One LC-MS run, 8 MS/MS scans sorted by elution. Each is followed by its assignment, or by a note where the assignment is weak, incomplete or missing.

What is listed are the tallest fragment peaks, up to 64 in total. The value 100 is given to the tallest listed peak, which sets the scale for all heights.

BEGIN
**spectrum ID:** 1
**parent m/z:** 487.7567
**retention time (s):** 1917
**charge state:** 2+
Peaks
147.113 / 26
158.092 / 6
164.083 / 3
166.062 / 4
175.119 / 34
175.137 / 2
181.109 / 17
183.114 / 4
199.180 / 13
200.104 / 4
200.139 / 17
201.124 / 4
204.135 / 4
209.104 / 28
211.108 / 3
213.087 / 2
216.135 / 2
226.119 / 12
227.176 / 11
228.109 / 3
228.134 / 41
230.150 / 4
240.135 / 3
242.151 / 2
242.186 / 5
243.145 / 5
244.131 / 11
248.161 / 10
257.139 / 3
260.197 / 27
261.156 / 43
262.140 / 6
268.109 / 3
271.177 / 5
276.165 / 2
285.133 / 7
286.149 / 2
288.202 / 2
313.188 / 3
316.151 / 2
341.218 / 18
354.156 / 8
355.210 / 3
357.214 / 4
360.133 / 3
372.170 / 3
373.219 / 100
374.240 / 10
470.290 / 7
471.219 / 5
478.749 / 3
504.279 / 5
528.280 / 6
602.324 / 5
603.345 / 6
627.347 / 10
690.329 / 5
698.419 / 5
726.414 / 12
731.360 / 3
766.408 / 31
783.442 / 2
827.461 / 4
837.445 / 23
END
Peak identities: {"158.092": "y1-NH3", "175.119": "y1", "181.109": "a2", "209.104": "b2", "244.131": "y4-NH3(2+)", "286.149": "y2-H2O", "354.156": "b3-H2O", "372.170": "b3", "478.749": "parent-H2O(2+)", "504.279": "y4", "603.345": "y5", "766.408": "y6", "837.445": "y7"}
Call: HAYVVTER
Chance of being right: 98%
Chemical formula: C43H67N13O13 | Calculated mass: 973.4981 Da | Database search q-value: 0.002 | Cleavage: one end was not made by the enzyme

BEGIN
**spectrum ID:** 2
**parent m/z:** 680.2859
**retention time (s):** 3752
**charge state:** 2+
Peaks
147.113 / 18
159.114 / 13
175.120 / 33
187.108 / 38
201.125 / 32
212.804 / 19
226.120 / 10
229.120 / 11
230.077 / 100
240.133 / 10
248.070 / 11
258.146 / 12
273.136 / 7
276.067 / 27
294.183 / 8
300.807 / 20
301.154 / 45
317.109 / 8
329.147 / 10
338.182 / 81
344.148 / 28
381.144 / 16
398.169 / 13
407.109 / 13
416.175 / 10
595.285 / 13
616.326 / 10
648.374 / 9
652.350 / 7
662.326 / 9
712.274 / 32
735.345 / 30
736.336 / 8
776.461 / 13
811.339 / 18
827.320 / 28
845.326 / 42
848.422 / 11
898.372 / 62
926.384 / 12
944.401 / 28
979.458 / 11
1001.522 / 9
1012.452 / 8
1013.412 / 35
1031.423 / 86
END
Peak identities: {"159.114": "internal VS-CO", "175.120": "y1", "187.108": "internal VS", "230.077": "b3", "329.147": "b4", "338.182": "y2", "398.169": "b5-H2O", "416.175": "b5", "827.320": "y5-H2O", "845.326": "y5", "926.384": "y6-H2O", "944.401": "y6", "1013.412": "y7-H2O", "1031.423": "y7"}
Call: GGDVSVC[+57.0215]EW[+31.9898]YR
Chance of being right: 85%
Chemical formula: C57H82N16O21S | Calculated mass: 1358.5561 Da | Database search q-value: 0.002

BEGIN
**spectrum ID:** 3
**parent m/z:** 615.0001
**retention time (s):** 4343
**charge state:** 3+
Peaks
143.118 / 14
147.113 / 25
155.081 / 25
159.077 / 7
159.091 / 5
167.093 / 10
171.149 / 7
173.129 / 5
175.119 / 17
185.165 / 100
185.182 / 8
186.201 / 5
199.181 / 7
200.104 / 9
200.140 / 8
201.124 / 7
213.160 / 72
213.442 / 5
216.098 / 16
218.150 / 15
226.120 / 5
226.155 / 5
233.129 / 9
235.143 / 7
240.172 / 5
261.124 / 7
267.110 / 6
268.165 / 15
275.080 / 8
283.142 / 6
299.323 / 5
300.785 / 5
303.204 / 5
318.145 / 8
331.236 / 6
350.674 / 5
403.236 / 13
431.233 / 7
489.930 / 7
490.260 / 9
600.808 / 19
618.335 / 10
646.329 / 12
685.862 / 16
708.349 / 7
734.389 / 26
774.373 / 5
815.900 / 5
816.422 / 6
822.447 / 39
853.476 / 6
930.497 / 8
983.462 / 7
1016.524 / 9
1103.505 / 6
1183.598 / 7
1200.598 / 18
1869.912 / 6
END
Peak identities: {"147.113": "y1", "155.081": "internal PG", "185.165": "a2", "200.140": "y2-H2O", "201.124": "y2-NH3", "213.160": "b2", "218.150": "y2", "226.120": "internal PQ", "233.129": "internal YP-CO", "261.124": "internal YP", "267.110": "internal HE", "268.165": "internal PGL", "318.145": "internal YPG", "331.236": "y3", "489.930": "y13(3+)", "490.260": "y13(3+) isotope", "600.808": "y10(2+)", "646.329": "internal PGLPSH[+57.0215]", "685.862": "y12(2+)", "734.389": "y13(2+)", "822.447": "y7", "1016.524": "y8", "1200.598": "y10"}
Call: VIYPGLPSH[+57.0215]PQHELAK
Chance of being right: 75%

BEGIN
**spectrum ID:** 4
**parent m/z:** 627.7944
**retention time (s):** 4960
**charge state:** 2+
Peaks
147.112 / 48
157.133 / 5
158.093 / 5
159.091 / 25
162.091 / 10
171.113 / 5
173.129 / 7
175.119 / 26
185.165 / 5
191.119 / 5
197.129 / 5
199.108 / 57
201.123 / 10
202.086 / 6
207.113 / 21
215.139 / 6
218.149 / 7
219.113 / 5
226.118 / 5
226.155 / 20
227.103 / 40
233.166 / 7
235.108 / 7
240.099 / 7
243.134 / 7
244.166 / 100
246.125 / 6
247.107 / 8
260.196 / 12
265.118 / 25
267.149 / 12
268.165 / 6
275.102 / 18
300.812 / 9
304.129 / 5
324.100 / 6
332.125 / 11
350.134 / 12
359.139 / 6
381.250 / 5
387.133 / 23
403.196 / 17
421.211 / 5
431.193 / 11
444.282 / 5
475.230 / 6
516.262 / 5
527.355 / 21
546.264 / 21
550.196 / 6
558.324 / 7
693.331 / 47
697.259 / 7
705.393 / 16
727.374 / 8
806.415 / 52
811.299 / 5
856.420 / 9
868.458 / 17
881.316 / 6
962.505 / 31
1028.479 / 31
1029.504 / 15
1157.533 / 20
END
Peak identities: {"147.112": "y1", "173.129": "internal SL-CO", "199.108": "a2", "201.123": "internal SL", "226.155": "y2-H2O", "227.103": "b2", "244.166": "y2", "324.100": "internal C[+57.0215]Y", "359.139": "a3", "387.133": "b3", "444.282": "y4", "550.196": "b4", "558.324": "y5", "697.259": "b5", "705.393": "y6", "868.458": "y7", "881.316": "b7-NH3", "1028.479": "y8", "1157.533": "y9"}
Call: PEC[+57.0215]YFNSLPK
Chance of being right: 99%
Chemical formula: C57H83N13O17S | Calculated mass: 1253.5751 Da | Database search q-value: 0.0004 | Cleavage: one end was not made by the enzyme

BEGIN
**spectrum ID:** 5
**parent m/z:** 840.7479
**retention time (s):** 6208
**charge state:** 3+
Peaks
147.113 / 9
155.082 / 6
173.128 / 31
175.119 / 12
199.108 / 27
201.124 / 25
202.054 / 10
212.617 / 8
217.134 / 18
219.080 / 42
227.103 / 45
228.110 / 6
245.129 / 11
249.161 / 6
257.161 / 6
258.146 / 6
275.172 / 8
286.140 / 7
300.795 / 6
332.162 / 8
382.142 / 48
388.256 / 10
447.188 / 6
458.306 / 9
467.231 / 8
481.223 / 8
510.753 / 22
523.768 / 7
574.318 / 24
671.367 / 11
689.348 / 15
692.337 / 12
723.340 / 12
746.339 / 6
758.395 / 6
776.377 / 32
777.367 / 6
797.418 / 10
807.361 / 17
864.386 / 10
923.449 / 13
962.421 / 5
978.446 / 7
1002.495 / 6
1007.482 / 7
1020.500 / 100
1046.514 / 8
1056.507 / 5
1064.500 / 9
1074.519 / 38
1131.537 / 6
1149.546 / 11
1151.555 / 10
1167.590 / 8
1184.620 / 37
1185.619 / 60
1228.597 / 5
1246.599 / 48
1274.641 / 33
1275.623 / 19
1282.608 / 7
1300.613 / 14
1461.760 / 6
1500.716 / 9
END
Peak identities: {"147.113": "y1", "155.082": "internal GP", "173.128": "a2", "199.108": "internal TP", "201.124": "b2", "217.134": "internal PF-CO", "227.103": "internal PE", "245.129": "internal PF", "257.161": "y2-H2O", "258.146": "y2-NH3", "275.172": "y2", "286.140": "internal TPS", "332.162": "internal PFS", "388.256": "y3", "447.188": "internal PFSN[+0.9840]", "510.753": "y9(2+)", "574.318": "y5", "689.348": "y6", "692.337": "internal PSQEHL", "776.377": "y7", "923.449": "y8", "1002.495": "y9-H2O", "1007.482": "b9", "1020.500": "y9", "1064.500": "b10", "1131.537": "y10-H2O", "1149.546": "y10", "1151.555": "y21-H2O(2+)", "1228.597": "y11-H2O", "1246.599": "y11", "1274.641": "b12"}
Call: VTPSQEHLDGPLPEPFSN[+0.9840]GEIQK
Chance of being right: 99%
Chemical formula: C111H170N28O39 | Calculated mass: 2519.2180 Da | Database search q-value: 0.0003

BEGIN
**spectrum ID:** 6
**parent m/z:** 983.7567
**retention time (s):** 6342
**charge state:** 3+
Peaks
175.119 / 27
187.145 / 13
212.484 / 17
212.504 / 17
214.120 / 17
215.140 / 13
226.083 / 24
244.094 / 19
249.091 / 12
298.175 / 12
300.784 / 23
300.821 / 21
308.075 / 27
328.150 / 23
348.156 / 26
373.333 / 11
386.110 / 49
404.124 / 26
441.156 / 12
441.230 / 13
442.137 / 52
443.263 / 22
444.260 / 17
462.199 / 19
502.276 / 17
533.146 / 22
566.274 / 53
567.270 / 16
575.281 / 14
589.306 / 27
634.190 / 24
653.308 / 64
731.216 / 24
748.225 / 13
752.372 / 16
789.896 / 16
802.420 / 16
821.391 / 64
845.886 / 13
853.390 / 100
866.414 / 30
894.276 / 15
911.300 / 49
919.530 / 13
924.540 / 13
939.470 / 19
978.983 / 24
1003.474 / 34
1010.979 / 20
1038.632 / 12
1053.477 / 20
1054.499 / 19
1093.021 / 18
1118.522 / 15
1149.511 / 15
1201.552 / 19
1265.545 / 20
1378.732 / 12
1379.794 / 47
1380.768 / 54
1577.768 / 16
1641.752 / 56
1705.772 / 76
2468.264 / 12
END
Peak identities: {"175.119": "y1", "226.083": "b2-H2O", "244.094": "b2", "328.150": "internal PTE", "386.110": "b3-H2O", "404.124": "b3", "533.146": "b4-H2O", "853.390": "y14(2+)", "911.300": "b7-H2O", "1010.979": "y17(2+)", "1265.545": "y10", "1705.772": "y14"}
Call: ENC[+57.0215]M[+15.9949]TNYTTIPTEIM[+31.9898]DHNVSPFMR
Chance of being right: 30%
Alternative assignments: ENC[+57.0215]M[+15.9949]TNYTTIPTEIMDHNVSPFM[+31.9898]R, probability 10%
The doubt is over which residue is modified.

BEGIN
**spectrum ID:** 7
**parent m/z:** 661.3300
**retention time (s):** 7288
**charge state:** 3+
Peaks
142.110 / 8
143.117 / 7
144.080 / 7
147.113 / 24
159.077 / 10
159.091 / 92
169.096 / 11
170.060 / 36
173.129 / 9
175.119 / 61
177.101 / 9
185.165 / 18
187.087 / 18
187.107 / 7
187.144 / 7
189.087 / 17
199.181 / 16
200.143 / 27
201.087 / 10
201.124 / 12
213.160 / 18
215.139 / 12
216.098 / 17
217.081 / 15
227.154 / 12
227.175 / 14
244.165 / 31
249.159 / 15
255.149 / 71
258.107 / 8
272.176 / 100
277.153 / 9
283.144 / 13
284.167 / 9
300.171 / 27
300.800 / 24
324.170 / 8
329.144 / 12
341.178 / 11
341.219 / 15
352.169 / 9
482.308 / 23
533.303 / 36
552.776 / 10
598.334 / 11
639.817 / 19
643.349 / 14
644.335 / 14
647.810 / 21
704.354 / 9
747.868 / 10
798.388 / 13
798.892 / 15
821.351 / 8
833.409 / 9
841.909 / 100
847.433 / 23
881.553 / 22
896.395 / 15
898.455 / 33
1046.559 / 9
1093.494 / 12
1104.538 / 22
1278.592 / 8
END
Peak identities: {"159.091": "immonium W", "173.129": "internal LS-CO", "175.119": "y1", "189.087": "internal ST", "201.124": "internal LS", "216.098": "internal QS", "272.176": "a2", "300.171": "b2", "533.303": "y5", "643.349": "y6-H2O", "644.335": "y6-NH3", "647.810": "y11(2+)", "704.354": "y12(2+)", "747.868": "y13(2+)", "798.388": "y14(2+)", "798.892": "y14(2+) isotope", "841.909": "y15(2+)", "847.433": "y7", "898.455": "y16(2+)"}
Call: WLSTSIPEAQWQSSLAR with a sodium ion in place of a proton (+21.982 Da) (unlocalised)
Chance of being right: 90%

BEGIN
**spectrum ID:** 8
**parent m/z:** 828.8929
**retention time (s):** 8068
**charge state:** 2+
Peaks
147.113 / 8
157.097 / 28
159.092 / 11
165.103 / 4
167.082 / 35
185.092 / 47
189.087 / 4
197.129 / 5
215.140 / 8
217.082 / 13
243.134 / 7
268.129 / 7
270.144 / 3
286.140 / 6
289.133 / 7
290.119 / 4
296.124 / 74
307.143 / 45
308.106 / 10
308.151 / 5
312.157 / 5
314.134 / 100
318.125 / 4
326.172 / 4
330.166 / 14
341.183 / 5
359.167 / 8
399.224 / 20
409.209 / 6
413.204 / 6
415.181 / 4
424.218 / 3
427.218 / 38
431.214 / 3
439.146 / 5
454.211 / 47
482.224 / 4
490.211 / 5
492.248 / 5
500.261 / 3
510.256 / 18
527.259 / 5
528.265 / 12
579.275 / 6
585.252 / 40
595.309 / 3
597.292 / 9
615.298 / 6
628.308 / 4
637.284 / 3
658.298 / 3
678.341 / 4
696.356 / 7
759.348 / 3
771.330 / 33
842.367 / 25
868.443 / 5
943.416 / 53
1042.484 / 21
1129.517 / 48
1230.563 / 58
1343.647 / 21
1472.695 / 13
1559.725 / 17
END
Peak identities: {"147.113": "y1", "157.097": "a2", "159.092": "immonium W", "167.082": "b2-H2O", "185.092": "b2", "189.087": "internal TS", "197.129": "internal LT-H2O", "215.140": "internal LT", "217.082": "internal SE", "243.134": "internal EL", "286.140": "a3", "289.133": "y2-H2O", "290.119": "y2-NH3", "296.124": "b3-H2O", "307.143": "y2", "308.106": "internal FC[+57.0215]", "312.157": "internal SEL-H2O", "314.134": "b3", "318.125": "internal WM", "330.166": "internal SEL", "399.224": "a4", "409.209": "b4-H2O", "427.218": "b4", "431.214": "internal SELT", "439.146": "internal MFC[+57.0215]", "454.211": "y3", "490.211": "internal TAWM", "510.256": "b5-H2O", "528.265": "b5", "585.252": "y4", "597.292": "b6-H2O", "615.298": "b6", "696.356": "b7-H2O", "771.330": "y5", "842.367": "y6", "868.443": "b9-H2O", "943.416": "y7", "1042.484": "y8", "1129.517": "y9", "1230.563": "y10", "1343.647": "y11", "1472.695": "y12", "1559.725": "y13"}
Call: PSELTSVTAWMFC[+57.0215]K
Chance of being right: 99%
Chemical formula: C74H113N17O22S2 | Calculated mass: 1655.7688 Da | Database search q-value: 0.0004

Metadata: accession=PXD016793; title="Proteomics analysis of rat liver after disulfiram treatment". Species: Rattus norvegicus. Sample details: strain: Sprague-Dawley; material: liver; treatment: none (standard diet alone); dose: 0 mg/kg body weight; medium: standard diet; time: 12 weeks. enzyme=trypsin. Tandem mass spectra were obtained on Q Exactive by means of HCD fragmentation.